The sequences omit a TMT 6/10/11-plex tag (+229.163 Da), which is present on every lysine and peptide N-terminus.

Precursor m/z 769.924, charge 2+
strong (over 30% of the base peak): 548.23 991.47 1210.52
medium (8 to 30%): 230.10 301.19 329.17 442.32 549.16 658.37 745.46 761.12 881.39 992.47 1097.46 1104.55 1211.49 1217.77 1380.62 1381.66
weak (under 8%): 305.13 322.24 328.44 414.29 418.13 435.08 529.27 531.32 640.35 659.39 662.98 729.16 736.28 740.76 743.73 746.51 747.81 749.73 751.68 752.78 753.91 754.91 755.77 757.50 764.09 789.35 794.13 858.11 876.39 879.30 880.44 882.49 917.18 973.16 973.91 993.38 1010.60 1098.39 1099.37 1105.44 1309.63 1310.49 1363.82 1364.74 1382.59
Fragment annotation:
322.24: y2 +FR
548.23: y4 +IL
881.39: y7 +SMD
1010.60: y8 +E
1097.46: y9 +S
1210.52: y10 +I
329.17: b1 +V
442.32: b2 +I
529.27: b3 +S
658.37: b4 +E
745.46: b5 +S
876.39: b6 +M
991.47: b7 +D
1104.55: b8 +I
1217.77: b9 +L
1364.74: b10 +F
305.13: y2-17
418.13: y3-17
531.32: y4-17
640.35: b4-18
301.19: a1
414.29: a2
761.12: prec-18^2
549.16: y4 M+1
659.39: b4 M+1
746.51: b5 M+1
882.49: y7 M+1
1098.39: y9 M+1
1105.44: b8 M+1
1211.49: y10 M+1
What it could be:
* VISESMDILFR (almost certain, 99%)
Share of listed intensity explained: 75% | Bond coverage: 10 of 10 | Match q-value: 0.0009 | From protein: Ufm1-specific protease 2 (UFSP2, Q9NUQ7) | Taxon: Homo sapiens | Residues the ladder does not order: none

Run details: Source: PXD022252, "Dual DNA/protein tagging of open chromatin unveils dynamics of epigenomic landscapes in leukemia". Organism(s): Homo sapiens. The study introduces iDAPT, a combined transposase/peroxidase method that tags DNA and proteins at accessible chromatin, and uses iDAPT-MS to identify proteins bound to open chromatin. It was applied to human leukemia cell lines, including granulocytic differentiation of acute promyelocytic leukemia cells. Conditions are multiplexed by TMT labelling within each run. Recorded for this sample: material: nuclear lysate; extract: streptavidin enrichment of biotin-tagged chromatin proteins. Digest: trypsin. The peptide ions were fragmented by CID; the mass spectrometer was LTQ Orbitrap. The fragment scans are low resolution (about ±0.5 m/z).